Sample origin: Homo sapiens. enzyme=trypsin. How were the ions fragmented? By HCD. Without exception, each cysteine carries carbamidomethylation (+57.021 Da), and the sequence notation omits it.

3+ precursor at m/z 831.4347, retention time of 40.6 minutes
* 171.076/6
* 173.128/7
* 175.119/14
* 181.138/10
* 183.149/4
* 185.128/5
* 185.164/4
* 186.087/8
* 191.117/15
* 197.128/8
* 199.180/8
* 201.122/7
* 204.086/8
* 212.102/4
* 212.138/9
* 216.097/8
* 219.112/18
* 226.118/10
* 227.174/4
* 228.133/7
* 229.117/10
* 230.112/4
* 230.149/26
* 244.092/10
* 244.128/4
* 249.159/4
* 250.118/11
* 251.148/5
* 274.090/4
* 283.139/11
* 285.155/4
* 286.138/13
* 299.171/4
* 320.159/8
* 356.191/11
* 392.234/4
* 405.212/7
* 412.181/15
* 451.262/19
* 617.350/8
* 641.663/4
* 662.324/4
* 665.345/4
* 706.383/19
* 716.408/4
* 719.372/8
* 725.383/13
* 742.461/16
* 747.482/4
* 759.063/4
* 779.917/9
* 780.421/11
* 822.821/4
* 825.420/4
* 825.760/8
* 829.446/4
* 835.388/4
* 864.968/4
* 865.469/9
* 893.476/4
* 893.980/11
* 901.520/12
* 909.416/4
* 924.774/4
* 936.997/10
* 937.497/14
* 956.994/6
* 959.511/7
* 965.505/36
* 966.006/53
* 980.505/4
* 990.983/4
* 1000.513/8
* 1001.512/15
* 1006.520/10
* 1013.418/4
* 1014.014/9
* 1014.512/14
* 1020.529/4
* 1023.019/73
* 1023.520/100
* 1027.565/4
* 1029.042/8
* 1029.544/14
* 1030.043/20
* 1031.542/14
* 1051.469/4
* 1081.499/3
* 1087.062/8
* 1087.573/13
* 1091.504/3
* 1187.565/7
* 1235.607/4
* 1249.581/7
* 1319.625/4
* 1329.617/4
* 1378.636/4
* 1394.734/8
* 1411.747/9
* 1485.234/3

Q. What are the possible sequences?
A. AFTKN(+0.98)GSGAVFPVAGADVQTLRER (very high, 99%)

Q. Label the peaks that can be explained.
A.
y1	175.119
a2	191.117
internal SGA	216.097
b2	219.112
internal GAV	228.133
internal GAD	244.092
internal ADV	286.138
internal VAGA	299.171
b3	320.159
y7^2	451.262
y13^2	706.383
y14^2	779.917
y14^2 iso1	780.421
precursor-18^3	825.420
precursor-17^3	825.760
y15^2	829.446
b9	835.388
y16^2	864.968
y17^2	893.476
y7	901.520
y18^2	936.997
y18^2 iso1	937.497
y19-17^2	956.994
y19^2	965.505
y19^2 iso1	966.006
y20-18^2	1014.014
y20-17^2	1014.512
y20^2	1023.019
y20^2 iso1	1023.520
y21^2	1087.062
y9	1087.573
y13-17	1394.734
y13	1411.747

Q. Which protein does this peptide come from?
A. Sulfhydryl oxidase 1 (QSOX1, O00391), residues 126 to 149.

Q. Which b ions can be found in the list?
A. b2, b3 and b9.

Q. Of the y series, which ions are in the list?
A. y1, y7, y9, y13, y14, y15, y16, y17, y18, y19, y20 and y21.

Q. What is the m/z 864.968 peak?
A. m/z 864.968 is assigned as y16^2, that is, the last 16 residues (AVFPVAGADVQTLRER), charge 2+.